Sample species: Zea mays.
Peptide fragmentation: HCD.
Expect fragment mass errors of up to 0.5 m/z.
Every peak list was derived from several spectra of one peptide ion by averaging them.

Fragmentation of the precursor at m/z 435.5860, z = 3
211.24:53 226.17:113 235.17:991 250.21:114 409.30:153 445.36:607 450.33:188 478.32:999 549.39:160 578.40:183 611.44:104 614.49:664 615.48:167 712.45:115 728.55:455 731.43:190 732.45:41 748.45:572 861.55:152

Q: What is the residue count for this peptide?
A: 13 residues long.

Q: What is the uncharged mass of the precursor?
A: Multiplying (m/z − 1.00728) by 3 gives a neutral mass of 1303.736 Da.

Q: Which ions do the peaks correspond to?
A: 614.49 -> y_6, 728.55 -> y_7, 235.17 -> b_2, 478.32 -> b_5, 748.45 -> b_8, 861.55 -> b_9, 731.43 -> b_8-NH3, 549.39 -> a_6, 615.48 -> y_6 isotope, 732.45 -> b_8-NH3 isotope

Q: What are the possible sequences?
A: HPATAVNGLLVGR
Estimated confidence: 0.99

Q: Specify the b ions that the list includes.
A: b2, b5, b8 and b9.